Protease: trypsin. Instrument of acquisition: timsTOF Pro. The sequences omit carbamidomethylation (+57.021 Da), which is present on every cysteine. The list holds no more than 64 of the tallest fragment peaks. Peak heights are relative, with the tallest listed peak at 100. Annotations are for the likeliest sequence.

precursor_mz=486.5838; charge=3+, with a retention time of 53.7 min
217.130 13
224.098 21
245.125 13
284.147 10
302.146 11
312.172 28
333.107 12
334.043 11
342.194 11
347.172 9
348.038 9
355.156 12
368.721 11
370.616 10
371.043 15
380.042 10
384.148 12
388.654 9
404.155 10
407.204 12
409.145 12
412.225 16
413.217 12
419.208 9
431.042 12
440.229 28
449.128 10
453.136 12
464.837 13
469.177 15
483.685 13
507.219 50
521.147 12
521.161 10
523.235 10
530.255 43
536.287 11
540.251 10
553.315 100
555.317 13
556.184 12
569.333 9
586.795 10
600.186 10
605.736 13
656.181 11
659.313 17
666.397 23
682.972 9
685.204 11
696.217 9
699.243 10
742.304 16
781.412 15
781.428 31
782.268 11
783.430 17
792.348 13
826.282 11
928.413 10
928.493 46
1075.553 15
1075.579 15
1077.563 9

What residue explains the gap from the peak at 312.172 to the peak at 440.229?
The spacing comes out at 128.057. That corresponds to glutamine (Q), residue mass 128.059.

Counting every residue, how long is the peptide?
12 residues in total.

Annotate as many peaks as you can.
312.17 y2 +HR; 440.23 y3 +Q; 553.32 y4 +L; 666.40 y5 +L; 781.43 y6 +D; 928.49 y7 +F; 1075.55 y8 +F; 530.26 b5; 792.35 b7 +FD; 536.29 y4-17; 659.31 b6-18; 507.22 internal PFFD

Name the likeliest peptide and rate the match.
PSTPFFDLLQHR, 0.99